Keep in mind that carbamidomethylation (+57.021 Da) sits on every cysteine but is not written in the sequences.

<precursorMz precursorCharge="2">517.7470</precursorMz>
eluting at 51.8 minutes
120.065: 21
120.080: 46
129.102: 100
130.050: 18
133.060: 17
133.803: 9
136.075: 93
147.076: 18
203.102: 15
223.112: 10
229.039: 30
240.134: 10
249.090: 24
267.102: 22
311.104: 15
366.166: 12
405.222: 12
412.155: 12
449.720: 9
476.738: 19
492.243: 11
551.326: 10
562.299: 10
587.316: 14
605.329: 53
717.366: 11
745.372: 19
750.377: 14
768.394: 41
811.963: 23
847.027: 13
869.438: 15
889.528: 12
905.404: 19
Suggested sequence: KEFSIYM[+15.9949]T
Chance of being right: 0.99
Modifications: oxidation on M7; Chemical formula: C47H71N9O15S; Calculated monoisotopic mass: 1033.4790 Da; Matched intensity: 52%; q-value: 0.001; Precursor neutral mass: 1033.479 Da
Assigned peaks: 136.075: immonium Y; 605.329: b5; 120.080: immonium F; 768.394: b6; 249.090: y2-H2O; 267.102: y2; 120.065: y1; 311.104: internal-YM[+15.9949]; 203.102: y2-CH4SO; 750.377: b6-H2O; 587.316: b5-H2O; 412.155: y3-H2O; 366.166: y3-CH4SO; 492.243: b4; 240.134: b2-H2O

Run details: Sample source (organism): Homo sapiens. Sample details: material: frontal cortex; clinical group: Alzheimer's disease. Protease: Lys-N. Instrument used: Orbitrap Eclipse. Fragmentation used: HCD.